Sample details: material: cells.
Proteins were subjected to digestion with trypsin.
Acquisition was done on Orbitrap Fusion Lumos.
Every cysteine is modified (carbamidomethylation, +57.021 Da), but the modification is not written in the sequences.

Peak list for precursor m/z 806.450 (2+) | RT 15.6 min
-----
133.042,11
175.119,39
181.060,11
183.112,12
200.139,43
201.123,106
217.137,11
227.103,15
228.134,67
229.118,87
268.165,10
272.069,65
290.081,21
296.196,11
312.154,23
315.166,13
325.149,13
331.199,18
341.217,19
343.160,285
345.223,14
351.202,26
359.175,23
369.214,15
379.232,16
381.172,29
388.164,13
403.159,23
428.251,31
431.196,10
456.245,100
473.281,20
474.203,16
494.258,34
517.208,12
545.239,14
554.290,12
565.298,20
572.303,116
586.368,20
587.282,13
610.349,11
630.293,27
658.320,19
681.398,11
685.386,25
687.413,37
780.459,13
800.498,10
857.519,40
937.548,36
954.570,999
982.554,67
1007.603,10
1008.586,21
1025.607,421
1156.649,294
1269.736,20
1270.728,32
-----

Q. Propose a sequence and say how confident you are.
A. DLNLMAPGLTIQAVR
Probability: 99%

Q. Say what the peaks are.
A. 954.570: y9, 1025.607: y10, 1156.649: y11, 343.160: b3, 201.123: a2, 456.245: b4, 229.118: b2, 228.134: internal-LN, 200.139: internal-LN-28, 857.519: y8, 175.119: y1, 687.413: y6, 937.548: y9-17, 428.251: a4, 359.175: internal-NLM, 1008.586: y10-17, 473.281: y4, 1269.736: y12, 586.368: y5, 341.217: internal-LNL, 658.320: b6, 369.214: internal-PGLT, 345.223: y3, 315.166: a3, 587.282: b5, 325.149: b3-18, 800.498: y7, 268.165: internal-PGL, 1007.603: y10-18